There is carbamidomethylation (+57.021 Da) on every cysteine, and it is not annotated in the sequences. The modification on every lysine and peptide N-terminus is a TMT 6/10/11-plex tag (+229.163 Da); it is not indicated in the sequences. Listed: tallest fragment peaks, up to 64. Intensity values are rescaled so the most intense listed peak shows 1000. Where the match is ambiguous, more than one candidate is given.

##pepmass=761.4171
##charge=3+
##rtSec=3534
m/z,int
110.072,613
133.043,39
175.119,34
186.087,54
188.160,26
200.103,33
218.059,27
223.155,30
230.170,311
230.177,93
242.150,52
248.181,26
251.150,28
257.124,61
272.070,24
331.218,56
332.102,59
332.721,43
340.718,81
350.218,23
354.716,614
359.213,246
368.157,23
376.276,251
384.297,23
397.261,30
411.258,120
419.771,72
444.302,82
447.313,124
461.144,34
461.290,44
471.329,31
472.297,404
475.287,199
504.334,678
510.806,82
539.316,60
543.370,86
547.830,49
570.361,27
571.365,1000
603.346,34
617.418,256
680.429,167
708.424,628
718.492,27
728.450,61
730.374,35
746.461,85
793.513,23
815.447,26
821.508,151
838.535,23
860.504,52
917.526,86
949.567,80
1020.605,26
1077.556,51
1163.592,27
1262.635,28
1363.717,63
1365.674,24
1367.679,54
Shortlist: {"EIVHIQAGQCGNQ(+0.98)IGAK": "45%", "EIVHLQAGQCGNQ(+0.98)IGAK": "45%", "EIVHIQAGQCGN(+0.98)QIGAK": "5%"}
Measured neutral mass: 2281.229 Da
Peak annotations (best match): 376.276 is y1 +K, 447.313 is y2 +A, 504.334 is y3 +G, 617.418 is y4 +I, 746.461 is y5 +Q(+0.98), 860.504 is y6 +N, 917.526 is y7 +G, 1077.556 is y8 +C, 1262.635 is y10 +GQ, 359.213 is b1 +E, 472.297 is b2 +I, 571.365 is b3 +V, 708.424 is b4 +H, 354.716 is b4^2+, 821.508 is b5 +I, 411.258 is b5^2+, 949.567 is b6 +Q, 475.287 is b6^2+, 1020.605 is b7 +A, 510.806 is b7^2+, 539.316 is b8^2+ +G, 603.346 is b9^2+ +Q, 331.218 is a1, 444.302 is a2, 543.370 is a3, 680.429 is a4, 793.513 is a5, 186.087 is int(GQ), 200.103 is int(QA), 218.059 is int(CG), 223.155 is int(HI-28), 242.150 is int(IQ), 251.150 is int(HI), 257.124 is int(QAG), 332.102 is int(CGN), 350.218 is int(IVH), 461.144 is int(CGNQ(+0.98)), 110.072 is immonium H, 133.043 is immonium C(cam), 230.170 is cleaved tag

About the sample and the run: The sample comes from Homo sapiens. Sample details: run type: fraction series; material: cells; fraction: 4. The sample was digested using trypsin. The fragmentation method was HCD, and the measurements were made on Q Exactive HF.